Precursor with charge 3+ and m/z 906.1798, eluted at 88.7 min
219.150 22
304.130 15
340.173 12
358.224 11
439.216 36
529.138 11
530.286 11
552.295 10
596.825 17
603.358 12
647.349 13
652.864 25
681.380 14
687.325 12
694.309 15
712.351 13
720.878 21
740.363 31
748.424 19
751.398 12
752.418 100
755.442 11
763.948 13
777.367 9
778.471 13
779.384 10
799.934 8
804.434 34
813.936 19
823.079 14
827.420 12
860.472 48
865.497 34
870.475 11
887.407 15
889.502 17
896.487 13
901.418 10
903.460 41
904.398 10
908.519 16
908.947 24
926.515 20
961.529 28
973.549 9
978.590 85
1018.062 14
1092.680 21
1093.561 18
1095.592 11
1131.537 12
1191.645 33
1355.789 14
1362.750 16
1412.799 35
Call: VFLVDKEFNVIGYTLLLSLIEYK (90%)
Calculated monoisotopic mass: 2715.5139 Da | Precursor mass error: +1.4 ppm | Matched intensity: 42% | Cleavages seen: 8 of 22
Ion assignments: a2 219.150, y3 439.216, y4 552.295, b11^2 652.864, b12^2 681.380, y6 752.418, b14-H2O^2 804.434, y7 865.497, b16^2 926.515, y8 978.590, b18-NH3^2 1018.062, b10 1191.645, y11 1355.789, y12 1412.799

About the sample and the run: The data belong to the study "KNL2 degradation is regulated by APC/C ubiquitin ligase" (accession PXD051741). The sample comes from Arabidopsis thaliana. Experimental condition: extract: IgG bead affinity purification, in-gel tryptic digest. The digestion used trypsin. Note that the instrument was maXis.